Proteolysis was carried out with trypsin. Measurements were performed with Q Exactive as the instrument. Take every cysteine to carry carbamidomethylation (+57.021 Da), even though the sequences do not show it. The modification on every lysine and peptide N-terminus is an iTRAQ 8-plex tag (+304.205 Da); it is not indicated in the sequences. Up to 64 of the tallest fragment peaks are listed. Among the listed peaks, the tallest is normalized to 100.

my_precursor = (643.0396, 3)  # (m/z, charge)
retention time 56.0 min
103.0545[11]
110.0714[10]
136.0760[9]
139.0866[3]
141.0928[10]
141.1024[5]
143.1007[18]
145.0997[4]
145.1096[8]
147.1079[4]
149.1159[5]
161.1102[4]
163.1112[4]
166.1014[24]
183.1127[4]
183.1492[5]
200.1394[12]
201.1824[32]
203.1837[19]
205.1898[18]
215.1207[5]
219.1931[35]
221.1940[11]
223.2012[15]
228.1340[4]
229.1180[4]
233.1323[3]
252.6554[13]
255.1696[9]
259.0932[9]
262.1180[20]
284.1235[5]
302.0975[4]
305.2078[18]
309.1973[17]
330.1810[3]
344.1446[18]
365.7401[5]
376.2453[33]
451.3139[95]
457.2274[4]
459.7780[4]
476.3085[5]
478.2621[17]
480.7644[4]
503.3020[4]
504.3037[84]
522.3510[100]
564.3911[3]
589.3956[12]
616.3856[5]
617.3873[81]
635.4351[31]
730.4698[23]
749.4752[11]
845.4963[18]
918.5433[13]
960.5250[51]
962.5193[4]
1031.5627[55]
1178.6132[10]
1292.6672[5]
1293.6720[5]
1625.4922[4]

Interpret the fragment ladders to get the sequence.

Precursor m/z 643.0396, charge 3+, neutral mass 1926.097 Da.

Stepping through the y ions from the C-terminus, beginning from water plus a proton (19.018):
y1 451.3139: +432.2961 = K(+304.21)
y2 522.3510: +71.0371 = A
y3 635.4351: +113.0841 = L/I
y4 749.4752: +114.0401 = N
Gap between the last y ion and the whole peptide (MH+): 1177.63 = an unassigned stretch

b ions: N-terminus first, starting mass one proton (1.007):
b1 376.2453: +375.2380 = A with the terminal +304.21
b2 504.3037: +128.0584 = Q
b3 617.3873: +113.0836 = L/I
b4 730.4698: +113.0825 = L/I
b5 845.4963: +115.0265 = D
b6 960.5250: +115.0287 = D
b7 1031.5627: +71.0377 = A
b9 1292.6672: +261.1045 = possibly F + N
Remaining mass between the last b ion and MH+ - H2O: 616.43 = an unassigned stretch

Across the two ladders, b 1031.5627 to the complement of y 749.4752: 147.07 = F

The assignment is AQIIDDAFNLAK, and calculation gives its mass as 1926.104 Da. The mass differences alone cannot distinguish L from I.

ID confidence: confident
Fragment ions: 200.1394 int. NL-CO | 228.1340 int. NL | 229.1180 int. ID | 262.1180 int. FN | 302.0975 int. DDA | 305.2078 cleaved tag | 344.1446 int. IDD | 376.2453 b1 | 451.3139 y1 | 457.2274 int. IIDD | 476.3085 a2 | 504.3037 b2 | 522.3510 y2 | 589.3956 a3 | 617.3873 b3 | 635.4351 y3 | 730.4698 b4 | 749.4752 y4 | 845.4963 b5 | 960.5250 b6 | 1031.5627 b7 | 1292.6672 b9 | 1293.6720 b9 isotope